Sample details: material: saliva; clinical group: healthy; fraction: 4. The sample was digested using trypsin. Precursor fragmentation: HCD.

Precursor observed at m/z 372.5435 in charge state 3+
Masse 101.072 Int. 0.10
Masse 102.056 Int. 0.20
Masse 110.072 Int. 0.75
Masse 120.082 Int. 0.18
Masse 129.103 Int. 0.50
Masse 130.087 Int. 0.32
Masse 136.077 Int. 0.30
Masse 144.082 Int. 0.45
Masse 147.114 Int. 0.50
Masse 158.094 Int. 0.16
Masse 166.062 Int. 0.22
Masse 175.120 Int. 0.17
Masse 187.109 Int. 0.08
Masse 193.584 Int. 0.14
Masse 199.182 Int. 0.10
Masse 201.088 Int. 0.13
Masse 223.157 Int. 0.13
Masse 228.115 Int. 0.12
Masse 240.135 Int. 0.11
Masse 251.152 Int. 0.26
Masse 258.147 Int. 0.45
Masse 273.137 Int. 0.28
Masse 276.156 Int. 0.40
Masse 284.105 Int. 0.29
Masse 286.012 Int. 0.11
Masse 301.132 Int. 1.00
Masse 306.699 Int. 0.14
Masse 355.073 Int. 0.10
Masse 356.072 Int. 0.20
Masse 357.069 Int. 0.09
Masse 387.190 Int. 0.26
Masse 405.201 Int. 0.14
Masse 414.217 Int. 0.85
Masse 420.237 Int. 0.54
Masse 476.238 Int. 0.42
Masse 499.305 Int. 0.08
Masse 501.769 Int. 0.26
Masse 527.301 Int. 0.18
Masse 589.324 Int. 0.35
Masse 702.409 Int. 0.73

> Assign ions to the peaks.
immonium E	102.056
immonium H	110.072
y1-H2O	129.103
y1-NH3	130.087
immonium Y	136.077
y1	147.114
AE internal	201.088
HL-CO internal	223.157
HL internal	251.152
y2-H2O	258.147
YH-CO internal	273.137
y2	276.156
YH internal	301.132
y3-H2O	387.190
y3	405.201
b3	414.217
y7++	420.237
y4	476.238
a4	499.305
y8++	501.769
b4	527.301
y5	589.324
y6	702.409

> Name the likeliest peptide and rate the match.
LYHLLAEEK - 99%

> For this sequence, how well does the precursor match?
Taking 372.5414 as the calculated m/z, the error equals +5.7 ppm.